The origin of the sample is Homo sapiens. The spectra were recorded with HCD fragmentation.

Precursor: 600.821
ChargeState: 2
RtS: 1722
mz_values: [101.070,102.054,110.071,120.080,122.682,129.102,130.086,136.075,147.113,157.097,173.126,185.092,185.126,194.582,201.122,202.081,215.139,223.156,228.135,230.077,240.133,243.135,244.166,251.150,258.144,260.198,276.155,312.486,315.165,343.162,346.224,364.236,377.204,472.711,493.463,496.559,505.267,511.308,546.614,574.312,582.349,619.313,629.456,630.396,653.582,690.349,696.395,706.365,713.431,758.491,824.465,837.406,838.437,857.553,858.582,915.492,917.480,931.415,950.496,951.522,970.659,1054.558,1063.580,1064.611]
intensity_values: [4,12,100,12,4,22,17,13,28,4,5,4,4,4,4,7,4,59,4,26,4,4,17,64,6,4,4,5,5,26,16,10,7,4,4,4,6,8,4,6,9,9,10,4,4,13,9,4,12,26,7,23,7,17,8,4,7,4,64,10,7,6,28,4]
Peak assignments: 147.113 (y1), 276.155 (y2), 377.204 (y3), 505.267 (y4), 619.313 (y5), 690.349 (y6), 837.406 (y7), 950.496 (y8), 1063.580 (y9), 251.150 (b2), 364.236 (b3), 511.308 (b4), 582.349 (b5), 696.395 (b6), 129.102 (y1-H2O), 130.086 (y1-NH3), 258.144 (y2-H2O), 346.224 (b3-H2O), 223.156 (a2), 101.070 (immonium Q), 102.054 (immonium E), 110.071 (immonium H), 120.080 (immonium F)
Putative peptide: HLLFANQTEK [0.99]
Modified residues: none
Calculated monoisotopic mass: 1199.6299 Da
Share of listed intensity explained: 63%
Cleavages seen: 9 of 9
From protein: NADH-cytochrome b5 reductase 3 (CYB5R3, P00387)
Species: Homo sapiens
Precursor neutral mass: 1199.627 Da